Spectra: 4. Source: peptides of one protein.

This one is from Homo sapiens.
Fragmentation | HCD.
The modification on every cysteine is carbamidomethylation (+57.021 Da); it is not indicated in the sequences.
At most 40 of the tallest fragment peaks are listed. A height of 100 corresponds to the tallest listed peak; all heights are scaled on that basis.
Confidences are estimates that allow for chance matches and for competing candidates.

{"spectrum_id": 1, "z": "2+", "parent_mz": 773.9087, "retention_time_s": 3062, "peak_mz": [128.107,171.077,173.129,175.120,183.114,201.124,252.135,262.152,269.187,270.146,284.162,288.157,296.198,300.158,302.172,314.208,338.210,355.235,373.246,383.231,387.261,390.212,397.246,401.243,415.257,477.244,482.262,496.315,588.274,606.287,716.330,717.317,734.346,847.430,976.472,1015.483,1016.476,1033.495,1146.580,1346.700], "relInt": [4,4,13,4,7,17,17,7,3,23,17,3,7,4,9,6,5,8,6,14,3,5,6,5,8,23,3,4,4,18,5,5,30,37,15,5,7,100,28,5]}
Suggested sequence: VTSLLGELQESQSR, confident
Fragment annotation: 175.12 -> y1 +R; 262.15 -> y2 +S; 390.21 -> y3 +Q; 477.24 -> y4 +S; 606.29 -> y5 +E; 734.35 -> y6 +Q; 847.43 -> y7 +L; 976.47 -> y8 +E; 1033.50 -> y9 +G; 1146.58 -> y10 +L; 1346.70 -> y12 +SL; 201.12 -> b2 +VT; 288.16 -> b3 +S; 401.24 -> b4 +L; 588.27 -> y5-H2O; 716.33 -> y6-H2O; 717.32 -> y6-NH3; 1015.48 -> y9-H2O; 1016.48 -> y9-NH3; 183.11 -> b2-H2O; 270.15 -> b3-H2O; 383.23 -> b4-H2O; 496.32 -> b5-H2O; 173.13 -> a2; 373.25 -> a4; 284.16 -> int TSL-H2O; 296.20 -> int SLL-H2O; 300.16 -> int LGE; 302.17 -> int TSL; 314.21 -> int SLL; 415.26 -> int TSLL

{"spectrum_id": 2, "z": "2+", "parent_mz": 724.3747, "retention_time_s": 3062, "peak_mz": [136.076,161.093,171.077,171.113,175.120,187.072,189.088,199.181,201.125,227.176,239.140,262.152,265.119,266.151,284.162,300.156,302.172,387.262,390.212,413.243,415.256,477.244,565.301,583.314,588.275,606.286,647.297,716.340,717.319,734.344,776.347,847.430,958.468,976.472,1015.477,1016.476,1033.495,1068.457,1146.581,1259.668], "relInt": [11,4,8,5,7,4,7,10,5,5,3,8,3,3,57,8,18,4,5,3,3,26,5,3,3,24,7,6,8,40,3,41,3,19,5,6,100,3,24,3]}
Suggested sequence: TSLLGELQESQSR, confident
Fragment annotation: 175.12 -> y1 +R; 262.15 -> y2 +S; 390.21 -> y3 +Q; 477.24 -> y4 +S; 606.29 -> y5 +E; 734.34 -> y6 +Q; 847.43 -> y7 +L; 976.47 -> y8 +E; 1033.50 -> y9 +G; 1146.58 -> y10 +L; 1259.67 -> y11 +L; 189.09 -> b2 +TS; 302.17 -> b3 +L; 415.26 -> b4 +L; 588.28 -> y5-H2O; 716.34 -> y6-H2O; 717.32 -> y6-NH3; 958.47 -> y8-H2O; 1015.48 -> y9-H2O; 1016.48 -> y9-NH3; 171.08 -> b2-H2O; 284.16 -> b3-H2O; 583.31 -> b6-H2O; 161.09 -> a2; 387.26 -> a4; 171.11 -> int LG; 187.07 -> int GE; 199.18 -> int LL-CO; 201.13 -> int SL; 227.18 -> int LL; 300.16 -> int LGE; 413.24 -> int LLGE

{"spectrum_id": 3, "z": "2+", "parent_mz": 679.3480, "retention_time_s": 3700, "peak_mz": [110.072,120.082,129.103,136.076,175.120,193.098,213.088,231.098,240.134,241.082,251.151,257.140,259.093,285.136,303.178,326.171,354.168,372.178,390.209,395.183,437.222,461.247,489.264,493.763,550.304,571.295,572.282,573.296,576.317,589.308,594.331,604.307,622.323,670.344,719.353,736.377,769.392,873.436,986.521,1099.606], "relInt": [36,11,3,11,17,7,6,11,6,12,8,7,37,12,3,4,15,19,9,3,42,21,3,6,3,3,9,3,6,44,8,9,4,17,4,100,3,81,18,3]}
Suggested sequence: EELLHFQASQR, confident
Fragment annotation: 175.12 -> y1 +R; 303.18 -> y2 +Q; 390.21 -> y3 +S; 461.25 -> y4 +A; 589.31 -> y5 +Q; 736.38 -> y6 +F; 873.44 -> y7 +H; 437.22 -> y7^2; 986.52 -> y8 +L; 493.76 -> y8^2; 1099.61 -> y9 +L; 550.30 -> y9^2; 259.09 -> b2 +EE; 372.18 -> b3 +L; 622.32 -> b5 +LH; 769.39 -> b6 +F; 571.30 -> y5-H2O; 572.28 -> y5-NH3; 719.35 -> y6-NH3; 241.08 -> b2-H2O; 354.17 -> b3-H2O; 604.31 -> b5-H2O; 231.10 -> a2; 594.33 -> a5; 670.34 -> precursor-H2O^2; 251.15 -> int LH; 257.14 -> int HF-CO; 285.14 -> int HF; 110.07 -> imm. H; 120.08 -> imm. F

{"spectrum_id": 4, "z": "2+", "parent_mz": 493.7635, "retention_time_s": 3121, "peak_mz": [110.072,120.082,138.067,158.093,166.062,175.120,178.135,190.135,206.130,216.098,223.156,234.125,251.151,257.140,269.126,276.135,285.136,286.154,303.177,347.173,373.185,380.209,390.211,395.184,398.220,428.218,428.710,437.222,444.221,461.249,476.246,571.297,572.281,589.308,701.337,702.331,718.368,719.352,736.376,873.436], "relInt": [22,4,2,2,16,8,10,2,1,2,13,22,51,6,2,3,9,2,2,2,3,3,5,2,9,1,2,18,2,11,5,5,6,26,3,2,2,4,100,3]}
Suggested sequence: LHFQASQR, confident
Fragment annotation: 175.12 -> y1 +R; 303.18 -> y2 +Q; 390.21 -> y3 +S; 461.25 -> y4 +A; 589.31 -> y5 +Q; 736.38 -> y6 +F; 873.44 -> y7 +H; 437.22 -> y7^2; 251.15 -> b2 +LH; 398.22 -> b3 +F; 158.09 -> y1-NH3; 286.15 -> y2-NH3; 373.19 -> y3-NH3; 444.22 -> y4-NH3; 571.30 -> y5-H2O; 572.28 -> y5-NH3; 718.37 -> y6-H2O; 719.35 -> y6-NH3; 428.22 -> y7-H2O^2; 428.71 -> y7-NH3^2; 380.21 -> b3-H2O; 223.16 -> a2; 216.10 -> int SQ; 257.14 -> int HF-CO; 276.14 -> int FQ; 285.14 -> int HF; 347.17 -> int FQA; 110.07 -> imm. H; 120.08 -> imm. F

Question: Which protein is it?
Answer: NF-kappa-B essential modulator (IKBKG, Q9Y6K9).

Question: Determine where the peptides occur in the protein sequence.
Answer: EELLHFQASQR (77-87), LHFQASQR (80-87), VTSLLGELQESQSR (146-159), TSLLGELQESQSR (147-159).

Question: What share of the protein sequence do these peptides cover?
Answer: Out of 419 residues, 25; that is 6%.